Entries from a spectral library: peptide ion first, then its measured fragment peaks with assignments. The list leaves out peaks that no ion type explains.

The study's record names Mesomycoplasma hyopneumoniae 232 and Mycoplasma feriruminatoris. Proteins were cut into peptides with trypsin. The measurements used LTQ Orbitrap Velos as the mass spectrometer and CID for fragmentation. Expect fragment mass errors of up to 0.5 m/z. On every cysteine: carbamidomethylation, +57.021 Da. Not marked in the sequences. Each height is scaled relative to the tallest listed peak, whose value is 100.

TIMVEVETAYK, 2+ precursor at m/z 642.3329
187.15 | 12.1 [a2]
215.09 | 12.3 [b2]
310.24 | 6.3 [y2]
346.20 | 12.5 [b3]
381.29 | 3.3 [y3]
417.29 | 3.2 [a4]
445.29 | 9.5 [b4]
470.22 | 25.3 [y8 2+]
482.26 | 13.6 [y4]
535.25 | 27.9 [y9 2+]
556.33 | 8.9 [b5-H2O]
574.30 | 9.6 [b5]
591.83 | 4.9 [y10 2+]
594.38 | 4.3 [y5-NH3]
611.39 | 18.3 [y5]
710.34 | 26.3 [y6]
711.43 | 8.0 [y6 M+1]
784.41 | 5.3 [b7-H2O]
802.54 | 4.5 [b7]
821.42 | 4.1 [y7-H2O]
839.39 | 64.4 [y7]
840.47 | 15.6 [y7 M+1]
938.51 | 42.7 [y8]
939.53 | 8.9 [y8 M+1]
1051.51 | 3.2 [y9-H2O]
1069.50 | 100.0 [y9]
1070.57 | 34.1 [y9 M+1]
1119.61 | 3.8 [b10-H2O]
1137.68 | 16.7 [b10]
1138.64 | 8.9 [b10 M+1]
Probability correct: 99%

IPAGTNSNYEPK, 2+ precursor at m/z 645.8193
226.06 | 2.1 [y2-H2O]
244.08 | 8.6 [y2]
417.22 | 14.3 [y7-H2O 2+]
580.44 | 17.4 [y11-H2O 2+]
589.38 | 100.0 [y11 2+]
851.39 | 4.8 [y7]
852.39 | 1.2 [y7 M+1]
934.47 | 3.7 [y8-H2O]
1009.42 | 9.5 [y9]
1010.41 | 5.1 [y9 M+1]
1030.41 | 2.9 [b10-NH3]
1047.41 | 7.6 [b10]
1048.48 | 3.5 [b10 M+1]
1080.58 | 11.6 [y10]
1081.49 | 5.6 [y10 M+1]
1177.52 | 2.5 [y11]
1178.55 | 1.1 [y11 M+1]
Probability correct: 99%

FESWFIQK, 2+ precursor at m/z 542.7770
249.09 | 22.5 [a2]
258.11 | 3.9 [y2-NH3]
275.14 | 2.6 [y2]
277.07 | 28.2 [b2]
346.20 | 2.6 [b3-H2O]
364.16 | 4.3 [b3]
388.26 | 16.2 [y3]
389.22 | 2.8 [y3 M+1]
721.38 | 15.3 [y5]
722.41 | 5.1 [y5 M+1]
790.42 | 9.1 [y6-H2O]
808.43 | 100.0 [y6]
809.41 | 30.6 [y6 M+1]
810.35 | 2.9 [b6]
919.41 | 2.1 [y7-H2O]
937.49 | 4.5 [y7]
938.42 | 4.9 [b7]
939.54 | 1.7 [b7 M+1]
Probability correct: 98%

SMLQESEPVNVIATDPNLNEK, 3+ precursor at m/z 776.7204
357.93 | 11.9 [y6 2+]
390.28 | 7.7 [y3]
460.29 | 12.4 [b4]
558.05 | 12.4 [y10 2+]
589.30 | 25.2 [b5]
607.96 | 61.3 [b11 2+]
617.28 | 14.6 [y5]
618.29 | 6.4 [y5 M+1]
664.47 | 24.1 [y12 2+ or b12 2+]
714.34 | 100.0 [y6]
715.38 | 25.3 [y6 M+1]
787.39 | 19.7 [b7-H2O]
805.33 | 25.7 [b7]
806.30 | 9.0 [b7 M+1]
808.22 | 27.2 [b15 2+]
829.48 | 32.4 [y7]
830.48 | 9.3 [y7 M+1]
930.47 | 55.1 [y8]
931.45 | 28.1 [y8 M+1]
970.24 | 13.1 [b18 2+]
1001.47 | 59.7 [y9 or b9]
1114.55 | 21.3 [y10]
1214.67 | 27.2 [b11]
1215.59 | 13.4 [b11 M+1]
Probability correct: 99%

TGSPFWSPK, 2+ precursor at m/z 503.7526
228.10 | 2.2 [b3-H2O]
246.13 | 6.8 [b3]
314.16 | 3.5 [y3-NH3]
331.21 | 5.4 [y3]
381.30 | 29.9 [y6 2+]
415.84 | 100.0 [y7-H2O 2+]
424.86 | 14.4 [y7 2+]
517.33 | 6.3 [y4]
518.36 | 1.6 [y4 M+1]
658.31 | 2.1 [b6-H2O]
664.43 | 5.4 [y5]
665.51 | 1.2 [y5 M+1]
676.45 | 2.6 [b6]
761.45 | 30.7 [y6]
762.47 | 9.4 [y6 M+1]
848.50 | 6.5 [y7]
849.49 | 1.5 [y7 M+1]
Probability correct: 99%